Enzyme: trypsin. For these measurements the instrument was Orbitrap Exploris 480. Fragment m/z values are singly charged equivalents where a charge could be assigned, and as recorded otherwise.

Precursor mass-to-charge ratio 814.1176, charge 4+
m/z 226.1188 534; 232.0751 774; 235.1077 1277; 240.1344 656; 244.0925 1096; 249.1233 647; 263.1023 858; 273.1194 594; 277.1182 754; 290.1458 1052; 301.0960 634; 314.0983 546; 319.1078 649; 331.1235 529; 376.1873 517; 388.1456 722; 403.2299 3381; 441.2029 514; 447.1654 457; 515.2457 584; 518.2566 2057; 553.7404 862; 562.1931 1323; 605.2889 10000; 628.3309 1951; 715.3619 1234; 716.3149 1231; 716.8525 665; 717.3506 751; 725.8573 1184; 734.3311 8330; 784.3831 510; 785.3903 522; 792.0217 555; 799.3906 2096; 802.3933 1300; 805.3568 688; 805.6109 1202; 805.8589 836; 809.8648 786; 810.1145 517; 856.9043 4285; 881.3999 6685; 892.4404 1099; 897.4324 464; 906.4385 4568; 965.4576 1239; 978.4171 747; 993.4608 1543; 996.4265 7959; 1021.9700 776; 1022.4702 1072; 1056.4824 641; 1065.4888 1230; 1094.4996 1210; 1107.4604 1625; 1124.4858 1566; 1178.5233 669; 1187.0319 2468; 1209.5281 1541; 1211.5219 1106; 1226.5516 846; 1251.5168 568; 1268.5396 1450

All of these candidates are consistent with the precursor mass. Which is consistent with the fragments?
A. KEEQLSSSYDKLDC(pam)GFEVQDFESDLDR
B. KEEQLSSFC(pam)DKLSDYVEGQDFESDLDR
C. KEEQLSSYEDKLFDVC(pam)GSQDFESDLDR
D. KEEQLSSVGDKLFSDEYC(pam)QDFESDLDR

Selected: C, KEEQLSSYEDKLFDVC(pam)GSQDFESDLDR. Matched fragment ions of the b and y series: 16 for A, 16 for B, 26 for C and 16 for D.

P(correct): 0.90
Assigned peaks:
y2 +DR 290.1458
y3 +L 403.2299
y4 +D 518.2566
y5 +S 605.2889
y6 +E 734.3311
y7 +F 881.3999
y7++ 441.2029
y8 +D 996.4265
y9 +Q 1124.4858
y10 +S 1211.5219
y11 +G 1268.5396
b4 515.2457
b5 +L 628.3309
b6 +S 715.3619
b7 +S 802.3933
b8 +Y 965.4576
b9 +E 1094.4996
b10 +D 1209.5281
b12++ +KL 725.8573
b13++ +F 799.3906
b14++ +D 856.9043
b15++ +V 906.4385
b16++ +C(pam) 993.4608
b17++ +G 1021.9700
b18++ +S 1065.4888
b20++ +QD 1187.0319
y2-NH3 273.1194
y6-H2O 716.3149
y8-H2O 978.4171
y9-NH3 1107.4604
y9-H2O++ 553.7404
y11-NH3 1251.5168
b2-H2O 240.1344
b4-H2O++ 249.1233
b7-H2O 784.3831
b12-H2O++ 716.8525
b15-H2O++ 897.4324
b18-H2O++ 1056.4824
b20-NH3++ 1178.5233
precursor-NH3++++ 809.8648
internal-C(pam)G 232.0751
internal-FD-CO 235.1077
internal-QD 244.0925
internal-FD 263.1023
internal-FE 277.1182
internal-C(pam)GS-H2O 301.0960
internal-C(pam)GS 319.1078
internal-SQD 331.1235
internal-LFD 376.1873
internal-GSQD 388.1456
internal-C(pam)GSQ 447.1654
b12-H2O++ isotope 717.3506
precursor-NH3++++ isotope 810.1145
b17++ isotope 1022.4702